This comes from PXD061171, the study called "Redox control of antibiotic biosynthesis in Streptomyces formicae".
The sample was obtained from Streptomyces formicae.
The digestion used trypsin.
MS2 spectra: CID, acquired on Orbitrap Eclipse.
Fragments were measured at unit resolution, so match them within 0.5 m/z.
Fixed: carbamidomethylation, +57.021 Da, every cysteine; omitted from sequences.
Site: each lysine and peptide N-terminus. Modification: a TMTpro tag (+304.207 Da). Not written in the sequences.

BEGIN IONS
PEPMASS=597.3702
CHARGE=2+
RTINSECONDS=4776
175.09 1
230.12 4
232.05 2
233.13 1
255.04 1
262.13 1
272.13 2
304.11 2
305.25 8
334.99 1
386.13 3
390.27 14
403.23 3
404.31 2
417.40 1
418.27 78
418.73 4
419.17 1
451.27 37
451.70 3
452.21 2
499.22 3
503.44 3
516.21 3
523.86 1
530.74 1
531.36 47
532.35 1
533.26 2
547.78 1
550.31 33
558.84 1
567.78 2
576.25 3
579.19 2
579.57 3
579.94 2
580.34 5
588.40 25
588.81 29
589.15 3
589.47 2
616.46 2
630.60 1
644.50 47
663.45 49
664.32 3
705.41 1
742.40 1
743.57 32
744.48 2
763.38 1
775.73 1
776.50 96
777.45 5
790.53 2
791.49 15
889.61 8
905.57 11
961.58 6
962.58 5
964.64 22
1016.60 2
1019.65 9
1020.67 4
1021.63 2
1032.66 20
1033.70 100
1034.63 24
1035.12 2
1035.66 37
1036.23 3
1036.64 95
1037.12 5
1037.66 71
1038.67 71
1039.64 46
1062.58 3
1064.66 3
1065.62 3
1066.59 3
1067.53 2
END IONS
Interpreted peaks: 403.23 = y3; 550.31 = y4; 663.45 = y5; 776.50 = y6; 418.27 = b1; 531.36 = b2; 644.50 = b3; 791.49 = b4; 905.57 = b5; 1019.65 = b6; 386.13 = y3-NH3; 390.27 = a1; 503.44 = a2; 588.40 = precursor-H2O++; 532.35 = b2 13C; 664.32 = y5 13C; 777.45 = y6 13C; 1020.67 = b6 13C
Proposed sequence: ILLFNNR
Chance of being right: 99%
Chemical formula: C49[13C]7H93N13[15N]2O13
Calculated mass: 1192.7253 Da
Share of listed intensity explained: 38%
Backbone bonds with an ion: 6 of 6
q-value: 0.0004
Observed mass: 1192.726 Da